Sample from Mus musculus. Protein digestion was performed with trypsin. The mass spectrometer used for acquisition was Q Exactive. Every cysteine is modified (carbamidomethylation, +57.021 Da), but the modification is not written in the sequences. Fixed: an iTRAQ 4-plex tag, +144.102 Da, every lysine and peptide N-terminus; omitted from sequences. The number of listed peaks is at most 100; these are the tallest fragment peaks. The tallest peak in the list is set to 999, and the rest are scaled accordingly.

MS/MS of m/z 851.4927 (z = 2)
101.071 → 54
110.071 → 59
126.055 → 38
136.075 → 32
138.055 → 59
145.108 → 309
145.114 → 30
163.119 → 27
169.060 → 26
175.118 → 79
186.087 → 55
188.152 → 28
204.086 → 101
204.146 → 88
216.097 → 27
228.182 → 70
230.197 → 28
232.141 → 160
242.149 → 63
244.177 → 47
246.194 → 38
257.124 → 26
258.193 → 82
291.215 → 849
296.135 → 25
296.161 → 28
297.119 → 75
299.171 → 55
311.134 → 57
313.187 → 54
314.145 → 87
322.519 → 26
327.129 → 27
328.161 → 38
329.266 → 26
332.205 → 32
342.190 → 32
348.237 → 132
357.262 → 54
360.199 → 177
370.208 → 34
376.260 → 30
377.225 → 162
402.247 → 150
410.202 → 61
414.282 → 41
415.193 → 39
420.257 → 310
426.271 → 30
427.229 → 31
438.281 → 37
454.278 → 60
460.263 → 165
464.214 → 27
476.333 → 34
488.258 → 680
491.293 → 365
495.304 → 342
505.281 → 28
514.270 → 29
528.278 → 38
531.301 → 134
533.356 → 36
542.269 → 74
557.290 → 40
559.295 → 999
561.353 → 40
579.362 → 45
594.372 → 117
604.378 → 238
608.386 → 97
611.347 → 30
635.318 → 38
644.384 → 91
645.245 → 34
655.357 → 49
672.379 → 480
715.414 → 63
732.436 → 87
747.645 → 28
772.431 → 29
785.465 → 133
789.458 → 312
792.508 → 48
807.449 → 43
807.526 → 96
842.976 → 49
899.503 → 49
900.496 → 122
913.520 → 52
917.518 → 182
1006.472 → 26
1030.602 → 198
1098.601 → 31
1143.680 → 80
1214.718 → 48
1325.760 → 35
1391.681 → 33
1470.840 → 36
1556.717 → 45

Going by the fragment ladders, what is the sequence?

The precursor is at m/z 851.4927, its charge is 2+, and its neutral mass is 1700.971 Da.

y series, reading in from the C-terminus, initial value water plus a proton (19.018):
y1 291.215: +272.197 = K(+144.10)
y2 420.257: +129.042 = E
y3 491.293: +71.036 = A
y4 604.378: +113.085 = L/I
y5 732.436: +128.058 = Q
y6 789.458: +57.022 = G
y7 917.518: +128.060 = Q
y8 1030.602: +113.084 = L/I
y9 1143.680: +113.078 = L/I
y10 1214.718: +71.038 = A
y12 1470.840: +256.122 = maybe Q + Q
From the final y ion to the whole peptide (MH+): 231.14 = S with the terminal +144.10

Starting from a proton (1.007), the b series reads from the N-terminus:
b1 232.141: +231.134 = S with the terminal +144.10
b2 360.199: +128.058 = Q
b3 488.258: +128.059 = Q
b4 559.295: +71.037 = A
b5 672.379: +113.084 = L/I
b6 785.465: +113.086 = L/I
b7 913.520: +128.055 = Q
b9 1098.601: +185.081 = a gap (could be A + N, or G + Q, in either order)

It matches SQQALLQGQLAEK, which is 1700.966 Da by calculation. Telling L from I takes more than these masses.

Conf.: 99%
Annotated peaks: imm. Q at 101.07, cleaved tag at 145.11, internal QG at 186.09, a1 at 204.15, b1 at 232.14, internal LQ at 242.15, internal QQ at 257.12, y1 at 291.22, internal LQG at 299.17, internal QAL at 313.19, internal QGQ at 314.15, internal QQA at 328.16, a2 at 332.21, b2-H2O at 342.19, b2 at 360.20, internal GQLA at 370.21, y2-H2O at 402.25, y2 at 420.26, internal QALL at 426.27, internal LQGQ at 427.23, a3 at 460.26, b3 at 488.26, y3 at 491.29, a4 at 531.30, b4-NH3 at 542.27, b4 at 559.30, y4 at 604.38, a5 at 644.38, b5-NH3 at 655.36, b5 at 672.38, y5-NH3 at 715.41, y5 at 732.44, y6-NH3 at 772.43, b6 at 785.47, y6 at 789.46, parent-NH3++ at 842.98, y7-H2O at 899.50, y7-NH3 at 900.50, b7 at 913.52, y7 at 917.52, y8 at 1030.60, b9 at 1098.60, y9 at 1143.68, y10 at 1214.72, y11-NH3 at 1325.76, y12 at 1470.84